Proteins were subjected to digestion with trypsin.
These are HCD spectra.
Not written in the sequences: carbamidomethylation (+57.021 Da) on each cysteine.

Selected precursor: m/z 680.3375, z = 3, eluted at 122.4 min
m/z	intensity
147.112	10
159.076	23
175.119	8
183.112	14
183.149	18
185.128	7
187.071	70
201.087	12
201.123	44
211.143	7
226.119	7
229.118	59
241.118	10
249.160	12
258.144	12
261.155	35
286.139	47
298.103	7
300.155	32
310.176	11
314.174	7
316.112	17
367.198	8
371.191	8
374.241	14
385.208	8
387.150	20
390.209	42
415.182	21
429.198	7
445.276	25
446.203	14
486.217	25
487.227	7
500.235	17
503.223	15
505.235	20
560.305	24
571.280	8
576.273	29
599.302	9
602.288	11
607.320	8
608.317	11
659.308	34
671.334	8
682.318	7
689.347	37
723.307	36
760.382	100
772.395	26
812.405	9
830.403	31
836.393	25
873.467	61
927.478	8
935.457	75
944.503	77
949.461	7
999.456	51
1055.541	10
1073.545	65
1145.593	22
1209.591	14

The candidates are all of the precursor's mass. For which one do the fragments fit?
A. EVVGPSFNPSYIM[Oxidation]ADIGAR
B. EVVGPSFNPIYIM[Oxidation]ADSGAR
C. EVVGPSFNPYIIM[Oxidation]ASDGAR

B - EVVGPSFNPIYIM[Oxidation]ADSGAR.

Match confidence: confident, 99%
Annotation: 935.46 = y9-CH4SO; 229.12 = b2; 999.46 = y9; 201.12 = a2; 390.21 = y4; 723.31 = y7; 659.31 = y7-CH4SO; 830.40 = b8; 576.27 = y6; 772.40 = y8-CH4SO; 836.39 = y8; 1145.59 = y11-CH4SO; 505.24 = y5; 500.24 = y9(2+); 1209.59 = y11; 446.20 = int. PSFN; 310.18 = b3-H2O; 175.12 = y1; 367.20 = b4-H2O; 385.21 = b4; 487.23 = y5-H2O
Probably co-isolated: DAVEALAEDALNK [z=2] - 147.11 = y1; 187.07 = b2; 261.16 = y2; 286.14 = b3; 374.24 = y3; 415.18 = b4; 445.28 = y4; 486.22 = b5; 560.31 = y5; 599.30 = b6; 689.35 = y6; 760.38 = y7; 873.47 = y8; 944.50 = y9; 1073.55 = y10